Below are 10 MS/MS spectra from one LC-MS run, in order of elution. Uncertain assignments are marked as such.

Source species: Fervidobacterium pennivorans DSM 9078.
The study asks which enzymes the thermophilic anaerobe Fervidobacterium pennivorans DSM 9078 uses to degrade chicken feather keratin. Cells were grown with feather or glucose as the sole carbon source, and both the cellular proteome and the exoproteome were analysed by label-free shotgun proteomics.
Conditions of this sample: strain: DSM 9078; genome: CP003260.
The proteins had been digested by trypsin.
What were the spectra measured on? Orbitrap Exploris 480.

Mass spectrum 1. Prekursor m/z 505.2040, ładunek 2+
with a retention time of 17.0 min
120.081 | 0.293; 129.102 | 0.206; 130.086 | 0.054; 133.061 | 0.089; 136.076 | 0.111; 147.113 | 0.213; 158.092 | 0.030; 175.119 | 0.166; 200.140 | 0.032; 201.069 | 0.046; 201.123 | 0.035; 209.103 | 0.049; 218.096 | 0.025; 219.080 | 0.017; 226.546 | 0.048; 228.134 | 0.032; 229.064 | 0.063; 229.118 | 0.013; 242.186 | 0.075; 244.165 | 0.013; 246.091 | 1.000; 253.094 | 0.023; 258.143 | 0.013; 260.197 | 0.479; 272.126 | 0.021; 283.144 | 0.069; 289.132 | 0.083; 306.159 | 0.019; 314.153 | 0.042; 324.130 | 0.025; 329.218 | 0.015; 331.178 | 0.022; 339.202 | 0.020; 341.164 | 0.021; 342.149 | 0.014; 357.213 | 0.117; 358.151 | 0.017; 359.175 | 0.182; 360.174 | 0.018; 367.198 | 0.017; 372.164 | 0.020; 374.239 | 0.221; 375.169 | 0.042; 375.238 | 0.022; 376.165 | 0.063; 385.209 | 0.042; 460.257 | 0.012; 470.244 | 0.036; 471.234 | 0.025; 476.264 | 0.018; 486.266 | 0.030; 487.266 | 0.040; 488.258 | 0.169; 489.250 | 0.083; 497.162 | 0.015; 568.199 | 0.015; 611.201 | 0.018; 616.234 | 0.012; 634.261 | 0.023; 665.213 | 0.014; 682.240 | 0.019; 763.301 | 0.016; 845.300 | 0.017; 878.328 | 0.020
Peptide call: FYAHDENN 45%; else something unlisted 55%
Ions assigned: [(133.06, "y1+"), (634.26, "b5+"), (763.30, "b6+"), (611.20, "y5-NH3+"), (682.24, "y6-NH3+"), (845.30, "y7-NH3+"), (283.14, "a2+"), (120.08, "imm F"), (136.08, "imm Y")]

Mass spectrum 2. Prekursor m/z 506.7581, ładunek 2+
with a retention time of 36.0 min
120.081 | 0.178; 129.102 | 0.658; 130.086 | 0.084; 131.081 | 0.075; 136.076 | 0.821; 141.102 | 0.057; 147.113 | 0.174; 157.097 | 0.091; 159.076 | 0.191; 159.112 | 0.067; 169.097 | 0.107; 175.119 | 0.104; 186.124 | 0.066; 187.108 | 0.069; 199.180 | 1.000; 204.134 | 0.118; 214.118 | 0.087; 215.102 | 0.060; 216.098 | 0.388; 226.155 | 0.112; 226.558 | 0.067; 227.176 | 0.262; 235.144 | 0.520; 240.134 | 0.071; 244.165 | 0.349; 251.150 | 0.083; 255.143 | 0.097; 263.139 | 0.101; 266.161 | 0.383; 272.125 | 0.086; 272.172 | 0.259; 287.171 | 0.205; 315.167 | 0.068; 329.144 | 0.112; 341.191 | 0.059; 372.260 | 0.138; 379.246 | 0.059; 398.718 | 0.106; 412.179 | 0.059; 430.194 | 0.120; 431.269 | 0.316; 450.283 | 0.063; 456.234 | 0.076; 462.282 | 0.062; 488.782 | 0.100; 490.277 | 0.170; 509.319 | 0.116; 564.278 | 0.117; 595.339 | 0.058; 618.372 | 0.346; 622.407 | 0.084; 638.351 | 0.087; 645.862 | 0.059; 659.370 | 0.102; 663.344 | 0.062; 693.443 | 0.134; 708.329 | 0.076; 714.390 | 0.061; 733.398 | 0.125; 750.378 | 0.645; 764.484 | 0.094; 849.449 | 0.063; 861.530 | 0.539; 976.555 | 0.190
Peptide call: YVSVYEPR 99%
Calculated mass: 1011.5025 Da
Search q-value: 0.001
Protein: Secretin/TonB domain-containing protein (Ferpe_1620, H9UDT6)
Protein positions: 106-113
Ions assigned: [(175.12, "y1+"), (272.17, "y2+"), (564.28, "y4+"), (663.34, "y5+"), (750.38, "y6+"), (849.45, "y7+"), (263.14, "b2+"), (255.14, "y2-NH3+"), (235.14, "a2+"), (136.08, "imm Y")]

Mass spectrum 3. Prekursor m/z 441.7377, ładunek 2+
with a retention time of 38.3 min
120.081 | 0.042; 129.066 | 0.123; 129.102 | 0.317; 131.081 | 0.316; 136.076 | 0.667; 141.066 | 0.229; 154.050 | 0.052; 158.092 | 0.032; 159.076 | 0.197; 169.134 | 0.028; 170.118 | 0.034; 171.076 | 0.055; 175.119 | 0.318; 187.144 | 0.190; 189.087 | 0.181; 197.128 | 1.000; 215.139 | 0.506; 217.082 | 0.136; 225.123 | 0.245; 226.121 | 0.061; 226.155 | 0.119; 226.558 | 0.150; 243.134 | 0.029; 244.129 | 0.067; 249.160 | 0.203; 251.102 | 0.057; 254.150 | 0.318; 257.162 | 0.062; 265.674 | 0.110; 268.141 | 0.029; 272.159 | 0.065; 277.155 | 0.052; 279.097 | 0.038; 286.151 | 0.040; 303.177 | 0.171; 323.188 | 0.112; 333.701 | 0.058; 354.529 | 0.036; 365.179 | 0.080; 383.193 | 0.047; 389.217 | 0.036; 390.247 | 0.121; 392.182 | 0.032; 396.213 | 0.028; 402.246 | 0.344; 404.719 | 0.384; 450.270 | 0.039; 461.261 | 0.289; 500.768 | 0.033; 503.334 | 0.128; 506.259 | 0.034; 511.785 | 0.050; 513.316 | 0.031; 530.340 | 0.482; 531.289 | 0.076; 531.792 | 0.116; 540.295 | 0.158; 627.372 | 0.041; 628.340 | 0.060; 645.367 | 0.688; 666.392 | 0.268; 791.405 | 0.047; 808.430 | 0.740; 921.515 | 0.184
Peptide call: SEYLSKR 40%; else something unlisted 60%
Ions assigned: [(175.12, "y1+"), (390.25, "y3+"), (503.33, "y4+"), (666.39, "y5+"), (333.70, "y5++"), (217.08, "b2+"), (158.09, "y1-NH3+"), (389.22, "y6-H2O++"), (189.09, "a2+"), (136.08, "imm Y")]

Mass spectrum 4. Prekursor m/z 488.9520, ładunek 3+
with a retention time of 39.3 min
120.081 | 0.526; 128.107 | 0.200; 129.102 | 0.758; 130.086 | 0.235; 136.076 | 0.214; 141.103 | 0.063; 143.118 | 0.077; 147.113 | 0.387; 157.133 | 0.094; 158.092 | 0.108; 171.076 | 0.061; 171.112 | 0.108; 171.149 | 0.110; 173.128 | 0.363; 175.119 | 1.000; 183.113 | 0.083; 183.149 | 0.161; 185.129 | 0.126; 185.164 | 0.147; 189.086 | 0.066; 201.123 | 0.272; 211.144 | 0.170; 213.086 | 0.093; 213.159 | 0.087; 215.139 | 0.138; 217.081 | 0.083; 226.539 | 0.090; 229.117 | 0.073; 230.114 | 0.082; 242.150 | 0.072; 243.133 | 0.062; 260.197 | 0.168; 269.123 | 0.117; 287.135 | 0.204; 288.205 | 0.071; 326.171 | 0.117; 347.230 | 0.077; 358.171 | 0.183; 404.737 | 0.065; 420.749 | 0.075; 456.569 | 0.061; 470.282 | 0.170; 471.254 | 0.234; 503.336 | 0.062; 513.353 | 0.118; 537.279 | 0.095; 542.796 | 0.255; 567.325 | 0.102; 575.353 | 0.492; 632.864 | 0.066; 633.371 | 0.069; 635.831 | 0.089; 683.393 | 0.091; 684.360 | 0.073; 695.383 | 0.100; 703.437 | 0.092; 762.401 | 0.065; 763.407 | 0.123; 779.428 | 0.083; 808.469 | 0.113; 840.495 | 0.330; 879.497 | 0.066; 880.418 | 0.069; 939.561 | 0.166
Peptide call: VTDPLVHDKISIK 99%
Calculated mass: 1463.8348 Da
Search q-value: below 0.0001
Protein: Lysophospholipase (Ferpe_0057, H9U9M6)
Protein positions: 156-168
Ions assigned: [(147.11, "y1+"), (260.20, "y2+"), (347.23, "y3+"), (703.44, "y6+"), (840.50, "y7+"), (420.75, "y7++"), (939.56, "y8+"), (470.28, "y8++"), (575.35, "y10++"), (632.86, "y11++"), (683.39, "y12++"), (201.12, "b2+"), (762.40, "b7+"), (129.10, "y1-H2O+"), (130.09, "y1-NH3+"), (183.11, "b2-H2O+"), (173.13, "a2+"), (326.17, "int(DPL)"), (633.37, "y11++ isotope")]

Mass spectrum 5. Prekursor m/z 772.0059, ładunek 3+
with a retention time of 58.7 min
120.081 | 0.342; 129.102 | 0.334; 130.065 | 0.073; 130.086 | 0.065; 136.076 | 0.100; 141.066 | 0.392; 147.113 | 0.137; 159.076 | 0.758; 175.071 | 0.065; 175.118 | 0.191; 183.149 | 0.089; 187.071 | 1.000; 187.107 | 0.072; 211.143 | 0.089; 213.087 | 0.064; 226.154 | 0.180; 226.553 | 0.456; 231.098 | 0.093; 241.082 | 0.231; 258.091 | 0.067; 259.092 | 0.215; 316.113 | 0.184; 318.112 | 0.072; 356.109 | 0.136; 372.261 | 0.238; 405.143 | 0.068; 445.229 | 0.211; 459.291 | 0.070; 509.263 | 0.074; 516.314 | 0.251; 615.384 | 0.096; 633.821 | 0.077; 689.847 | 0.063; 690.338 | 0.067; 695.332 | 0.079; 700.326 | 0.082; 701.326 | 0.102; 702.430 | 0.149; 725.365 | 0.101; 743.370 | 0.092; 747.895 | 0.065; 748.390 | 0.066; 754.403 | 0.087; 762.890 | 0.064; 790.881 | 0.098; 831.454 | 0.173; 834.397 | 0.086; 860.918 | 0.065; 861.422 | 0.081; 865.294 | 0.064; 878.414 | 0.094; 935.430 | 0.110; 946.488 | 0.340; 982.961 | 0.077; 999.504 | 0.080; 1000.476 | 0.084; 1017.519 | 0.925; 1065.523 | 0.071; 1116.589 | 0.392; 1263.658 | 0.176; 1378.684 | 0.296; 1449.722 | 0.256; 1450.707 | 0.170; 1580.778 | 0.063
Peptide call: GEEEDSSMADFVADESVGSPKK 99%
Calculated mass: 2312.9955 Da
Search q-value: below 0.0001
Protein: RNA polymerase sigma factor (Ferpe_0098, H9U9R7)
Protein positions: 266-287
Ions assigned: [(147.11, "y1+"), (372.26, "y3+"), (459.29, "y4+"), (516.31, "y5+"), (615.38, "y6+"), (831.45, "y8+"), (946.49, "y9+"), (1017.52, "y10+"), (509.26, "y10++"), (1116.59, "y11+"), (1263.66, "y12+"), (1378.68, "y13+"), (689.85, "y13++"), (1449.72, "y14+"), (725.37, "y14++"), (1580.78, "y15+"), (790.88, "y15++"), (834.40, "y16++"), (935.43, "y18++"), (187.07, "b2+"), (316.11, "b3+"), (865.29, "b8+"), (129.10, "y1-H2O+"), (130.09, "y1-NH3+"), (999.50, "y10-H2O+"), (159.08, "a2+"), (175.07, "int(SS)"), (187.11, "int(SV)"), (226.15, "int(PK)"), (231.10, "int(EE-CO)"), (241.08, "int(EE-H2O)"), (259.09, "int(EE)"), (318.11, "int(MAD)"), (405.14, "int(SMAD)"), (120.08, "imm F")]

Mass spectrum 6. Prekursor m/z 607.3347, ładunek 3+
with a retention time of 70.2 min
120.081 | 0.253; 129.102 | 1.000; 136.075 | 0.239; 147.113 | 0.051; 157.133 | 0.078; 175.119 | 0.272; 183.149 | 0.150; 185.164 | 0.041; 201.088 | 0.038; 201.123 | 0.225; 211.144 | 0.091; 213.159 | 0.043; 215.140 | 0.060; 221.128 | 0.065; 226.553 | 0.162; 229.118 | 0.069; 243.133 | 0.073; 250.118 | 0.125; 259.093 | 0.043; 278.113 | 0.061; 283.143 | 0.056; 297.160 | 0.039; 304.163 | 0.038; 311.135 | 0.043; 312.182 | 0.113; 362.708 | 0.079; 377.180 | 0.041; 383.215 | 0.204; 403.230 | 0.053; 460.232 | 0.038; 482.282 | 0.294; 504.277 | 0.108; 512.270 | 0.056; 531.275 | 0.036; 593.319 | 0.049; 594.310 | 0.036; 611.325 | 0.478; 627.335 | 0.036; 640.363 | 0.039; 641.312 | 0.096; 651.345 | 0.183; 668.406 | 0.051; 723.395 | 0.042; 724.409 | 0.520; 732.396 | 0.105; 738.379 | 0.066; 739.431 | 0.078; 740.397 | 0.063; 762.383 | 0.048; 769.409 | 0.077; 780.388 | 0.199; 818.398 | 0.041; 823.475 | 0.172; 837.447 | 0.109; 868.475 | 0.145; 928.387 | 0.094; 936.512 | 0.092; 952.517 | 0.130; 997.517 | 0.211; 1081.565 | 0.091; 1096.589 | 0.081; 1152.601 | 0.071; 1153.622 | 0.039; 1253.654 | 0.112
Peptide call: DLKPLTAEEVLEVAHR 99%
Calculated mass: 1818.9840 Da
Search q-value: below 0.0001
Protein: Purine nucleoside phosphorylase (Ferpe_0172, H9U9Y0)
Protein positions: 246-261
Ions assigned: [(175.12, "y1+"), (312.18, "y2+"), (383.22, "y3+"), (482.28, "y4+"), (611.33, "y5+"), (724.41, "y6+"), (362.71, "y6++"), (823.48, "y7+"), (952.52, "y8+"), (1081.57, "y9+"), (1152.60, "y10+"), (1253.65, "y11+"), (627.34, "y11++"), (732.40, "y13++"), (229.12, "b2+"), (668.41, "b6+"), (739.43, "b7+"), (868.48, "b8+"), (997.52, "b9+"), (1096.59, "b10+"), (593.32, "y5-H2O+"), (297.16, "y5-H2O++"), (723.40, "y13-H2O++"), (201.12, "a2+"), (183.15, "int(PL-CO)"), (185.16, "int(VL-CO)"), (201.09, "int(AE)"), (211.14, "int(PL)"), (213.16, "int(VL)"), (215.14, "int(LT)"), (243.13, "int(LE)"), (259.09, "int(EE)"), (512.27, "int(PLTAE)"), (641.31, "int(PLTAEE)")]

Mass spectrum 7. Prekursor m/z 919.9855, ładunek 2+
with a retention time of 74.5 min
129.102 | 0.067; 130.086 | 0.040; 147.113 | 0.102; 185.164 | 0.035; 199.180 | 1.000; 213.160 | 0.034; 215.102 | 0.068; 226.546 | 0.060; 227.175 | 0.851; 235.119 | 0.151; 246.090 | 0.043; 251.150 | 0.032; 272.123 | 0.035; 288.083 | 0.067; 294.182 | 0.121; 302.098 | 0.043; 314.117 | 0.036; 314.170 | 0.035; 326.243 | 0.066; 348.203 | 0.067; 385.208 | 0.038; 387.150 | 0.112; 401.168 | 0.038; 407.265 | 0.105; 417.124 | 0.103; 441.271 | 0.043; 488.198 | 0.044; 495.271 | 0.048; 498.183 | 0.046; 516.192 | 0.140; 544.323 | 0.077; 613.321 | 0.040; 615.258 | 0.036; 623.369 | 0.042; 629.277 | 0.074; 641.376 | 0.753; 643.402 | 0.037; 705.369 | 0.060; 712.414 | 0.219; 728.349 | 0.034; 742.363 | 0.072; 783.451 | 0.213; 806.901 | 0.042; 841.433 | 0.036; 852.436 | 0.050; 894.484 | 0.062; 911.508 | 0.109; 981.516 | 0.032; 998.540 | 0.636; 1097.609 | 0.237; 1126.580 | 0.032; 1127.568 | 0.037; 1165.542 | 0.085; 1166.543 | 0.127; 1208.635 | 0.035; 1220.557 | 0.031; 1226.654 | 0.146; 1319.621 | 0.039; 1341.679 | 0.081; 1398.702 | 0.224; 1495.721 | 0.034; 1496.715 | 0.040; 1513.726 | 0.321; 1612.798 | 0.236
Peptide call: LIVDGDEVSQAAPHLFK 50%; else LIVDGDEVSQAAPHIFK 50%
Ions assigned (best match): [(147.11, "y1+"), (294.18, "y2+"), (407.27, "y3+"), (544.32, "y4+"), (641.38, "y5+"), (712.41, "y6+"), (783.45, "y7+"), (911.51, "y8+"), (998.54, "y9+"), (1097.61, "y10+"), (1226.65, "y11+"), (1341.68, "y12+"), (1398.70, "y13+"), (1513.73, "y14+"), (1612.80, "y15+"), (806.90, "y15++"), (227.18, "b2+"), (326.24, "b3+"), (441.27, "b4+"), (613.32, "b6+"), (742.36, "b7+"), (841.43, "b8+"), (129.10, "y1-H2O+"), (130.09, "y1-NH3+"), (894.48, "y8-NH3+"), (981.52, "y9-NH3+"), (1208.64, "y11-H2O+"), (1495.72, "y14-H2O+"), (199.18, "a2+"), (185.16, "int(IV-CO)"), (213.16, "int(IV)"), (215.10, "int(VD)"), (235.12, "int(PH)"), (251.15, "int(HL)"), (272.12, "int(VDG)"), (288.08, "int(DGD)"), (302.10, "int(GDE)"), (348.20, "int(PHL)"), (385.21, "int(IVDG)"), (387.15, "int(VDGD)"), (401.17, "int(GDEV)"), (417.12, "int(DGDE)"), (495.27, "int(PHLF)"), (1496.72, "y14-H2O+ isotope")]

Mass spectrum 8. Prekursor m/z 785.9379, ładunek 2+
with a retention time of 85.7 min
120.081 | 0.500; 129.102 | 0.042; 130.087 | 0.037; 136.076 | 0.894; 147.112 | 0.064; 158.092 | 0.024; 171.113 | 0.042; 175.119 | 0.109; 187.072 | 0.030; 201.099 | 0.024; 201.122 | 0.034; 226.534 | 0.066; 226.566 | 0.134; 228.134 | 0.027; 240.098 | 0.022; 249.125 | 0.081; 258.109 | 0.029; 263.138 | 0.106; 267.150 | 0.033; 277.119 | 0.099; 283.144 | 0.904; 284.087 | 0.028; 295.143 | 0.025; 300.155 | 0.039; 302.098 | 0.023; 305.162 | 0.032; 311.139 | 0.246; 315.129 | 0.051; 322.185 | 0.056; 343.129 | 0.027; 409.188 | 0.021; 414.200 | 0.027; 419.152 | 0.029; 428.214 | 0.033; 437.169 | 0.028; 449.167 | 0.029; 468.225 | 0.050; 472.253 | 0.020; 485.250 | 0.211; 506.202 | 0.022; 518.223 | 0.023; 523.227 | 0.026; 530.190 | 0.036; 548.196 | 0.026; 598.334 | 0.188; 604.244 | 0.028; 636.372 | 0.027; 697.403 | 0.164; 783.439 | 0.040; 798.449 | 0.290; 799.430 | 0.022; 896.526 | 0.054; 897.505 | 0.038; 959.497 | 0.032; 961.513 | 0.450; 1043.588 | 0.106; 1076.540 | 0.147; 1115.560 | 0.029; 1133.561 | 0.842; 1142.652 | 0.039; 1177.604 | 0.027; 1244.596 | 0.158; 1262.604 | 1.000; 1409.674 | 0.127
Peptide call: LGEQVFLFKDFVK as its M+1 isotope 90%
Calculated mass: 1568.8603 Da
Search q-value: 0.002
Protein: Glycogen debranching enzyme GlgX (Ferpe_0213, H9UA21)
Protein positions: 270-282
Ions assigned: [(147.11, "y1+"), (636.37, "y5+"), (783.44, "y6+"), (896.53, "y7+"), (1043.59, "y8+"), (1142.65, "y9+"), (171.11, "b2+"), (300.16, "b3+"), (428.21, "b4+"), (129.10, "y1-H2O+"), (130.09, "y1-NH3+"), (120.08, "imm F")]

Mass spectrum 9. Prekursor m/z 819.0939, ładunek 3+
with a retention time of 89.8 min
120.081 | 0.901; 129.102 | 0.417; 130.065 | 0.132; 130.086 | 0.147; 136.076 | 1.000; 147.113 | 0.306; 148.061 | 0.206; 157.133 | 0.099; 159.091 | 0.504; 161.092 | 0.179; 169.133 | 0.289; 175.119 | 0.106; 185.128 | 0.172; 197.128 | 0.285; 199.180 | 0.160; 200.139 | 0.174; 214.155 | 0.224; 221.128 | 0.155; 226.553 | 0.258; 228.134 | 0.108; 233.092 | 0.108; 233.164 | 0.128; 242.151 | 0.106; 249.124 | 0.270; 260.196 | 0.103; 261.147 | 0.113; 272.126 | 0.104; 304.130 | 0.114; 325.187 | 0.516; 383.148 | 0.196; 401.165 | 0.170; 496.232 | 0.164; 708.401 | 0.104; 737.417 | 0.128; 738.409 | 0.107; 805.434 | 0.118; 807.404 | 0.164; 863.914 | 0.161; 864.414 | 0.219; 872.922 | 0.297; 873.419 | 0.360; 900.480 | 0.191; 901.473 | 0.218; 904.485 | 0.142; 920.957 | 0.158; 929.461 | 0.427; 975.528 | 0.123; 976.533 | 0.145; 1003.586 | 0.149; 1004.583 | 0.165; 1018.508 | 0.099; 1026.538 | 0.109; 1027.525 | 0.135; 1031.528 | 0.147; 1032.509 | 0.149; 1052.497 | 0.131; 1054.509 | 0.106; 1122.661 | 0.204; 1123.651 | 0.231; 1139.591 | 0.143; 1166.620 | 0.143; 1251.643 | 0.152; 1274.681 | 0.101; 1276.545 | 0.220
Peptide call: NMHIGIDKITSFDASNLPVQIAA 75%; else something unlisted 25%
Ions assigned: [(161.09, "y2+"), (383.15, "b3+"), (496.23, "b4+"), (872.92, "b16++"), (929.46, "b17++"), (1027.53, "b19++"), (863.91, "b16-H2O++"), (864.41, "b16-NH3++"), (920.96, "b17-NH3++"), (1018.51, "b19-H2O++"), (1139.59, "b21-NH3++"), (325.19, "int(NLP)"), (120.08, "imm F"), (873.42, "b16++ isotope")]

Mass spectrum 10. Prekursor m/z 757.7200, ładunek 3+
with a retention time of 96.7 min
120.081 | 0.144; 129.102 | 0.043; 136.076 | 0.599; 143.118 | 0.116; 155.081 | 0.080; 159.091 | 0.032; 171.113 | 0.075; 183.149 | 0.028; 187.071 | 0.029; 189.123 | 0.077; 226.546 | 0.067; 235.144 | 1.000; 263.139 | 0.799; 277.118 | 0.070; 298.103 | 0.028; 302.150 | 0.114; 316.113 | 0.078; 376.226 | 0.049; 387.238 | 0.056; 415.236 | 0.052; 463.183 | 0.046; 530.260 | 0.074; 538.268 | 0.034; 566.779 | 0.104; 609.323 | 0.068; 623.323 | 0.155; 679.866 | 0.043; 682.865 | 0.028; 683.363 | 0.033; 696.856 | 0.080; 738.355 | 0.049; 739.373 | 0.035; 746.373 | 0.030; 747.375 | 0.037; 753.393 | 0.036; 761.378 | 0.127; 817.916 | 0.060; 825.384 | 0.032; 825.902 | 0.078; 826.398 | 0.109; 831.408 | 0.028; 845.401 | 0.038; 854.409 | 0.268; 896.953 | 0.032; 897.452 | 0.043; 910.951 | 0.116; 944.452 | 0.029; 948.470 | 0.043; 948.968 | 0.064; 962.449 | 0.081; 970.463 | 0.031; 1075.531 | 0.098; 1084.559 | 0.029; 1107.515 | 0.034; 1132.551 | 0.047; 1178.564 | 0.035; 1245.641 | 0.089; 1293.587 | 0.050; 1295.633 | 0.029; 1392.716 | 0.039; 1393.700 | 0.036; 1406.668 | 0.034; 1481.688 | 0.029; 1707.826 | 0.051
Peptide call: YVLPGFIDAHSHIGLFEEGIG 60%; else something unlisted 40%
Ions assigned: [(189.12, "y2+"), (1295.63, "y12+"), (1481.69, "y14+"), (948.47, "y18++"), (263.14, "b2+"), (376.23, "b3+"), (948.97, "b17++"), (171.11, "y2-H2O+"), (746.37, "y7-H2O+"), (235.14, "a2+"), (155.08, "int(PG)"), (187.07, "int(DA)"), (277.12, "int(FE)"), (298.10, "int(EEG-H2O)"), (302.15, "int(PGF)"), (316.11, "int(EEG)"), (415.24, "int(LPGF)"), (463.18, "int(FEEG)"), (530.26, "int(PGFID)"), (120.08, "imm F"), (136.08, "imm Y")]